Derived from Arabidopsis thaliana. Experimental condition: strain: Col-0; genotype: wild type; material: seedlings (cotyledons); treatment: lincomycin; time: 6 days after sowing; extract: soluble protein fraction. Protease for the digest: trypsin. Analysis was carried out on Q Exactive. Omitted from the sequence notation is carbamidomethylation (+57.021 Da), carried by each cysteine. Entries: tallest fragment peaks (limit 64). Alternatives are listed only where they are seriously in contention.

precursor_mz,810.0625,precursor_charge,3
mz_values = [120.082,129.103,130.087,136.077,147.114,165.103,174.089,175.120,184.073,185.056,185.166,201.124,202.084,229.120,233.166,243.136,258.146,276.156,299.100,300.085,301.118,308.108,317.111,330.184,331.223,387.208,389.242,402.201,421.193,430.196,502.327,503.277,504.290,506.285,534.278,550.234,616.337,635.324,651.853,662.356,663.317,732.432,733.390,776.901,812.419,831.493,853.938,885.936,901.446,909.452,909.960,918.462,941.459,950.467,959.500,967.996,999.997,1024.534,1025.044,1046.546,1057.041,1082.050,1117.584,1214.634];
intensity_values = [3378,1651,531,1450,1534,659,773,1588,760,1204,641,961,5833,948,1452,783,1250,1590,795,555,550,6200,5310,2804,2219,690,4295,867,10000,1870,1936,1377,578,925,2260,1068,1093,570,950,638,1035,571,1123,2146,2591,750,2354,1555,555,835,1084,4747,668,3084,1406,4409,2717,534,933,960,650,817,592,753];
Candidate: NSDIVEM[+15.9949]ASYAPLFVNTNDRR
Confidence in the match: very high, 99%
Mods: oxidation on M7 | Theoretical neutral mass: 2427.1489 Da | Precursor error: +6.9 ppm | Explained intensity: 50% | Bonds covered: 12 of 20 | Order taken from the database: N1-S2, P12-D19
What each peak is: 202.084 b2; 317.111 b3; 918.462 y16-CH4SO^2; 967.996 y17-CH4SO^2; 120.082 F immonium; 950.467 y16^2; 999.997 y17^2; 812.419 y14^2; 853.938 y15-CH4SO^2; 331.223 y2; 776.901 y13^2; 430.196 b4; 175.120 y1; 885.936 y15^2; 136.077 Y immonium; 185.056 b2-NH3; 733.390 y12^2; 616.337 y10^2; 651.853 y11^2; 402.201 a4; 299.100 b3-H2O; 174.089 a2; 184.073 b2-H2O; 1214.634 y10-NH3; 941.459 y16-H2O^2; 1117.584 y9-NH3; 300.085 b3-NH3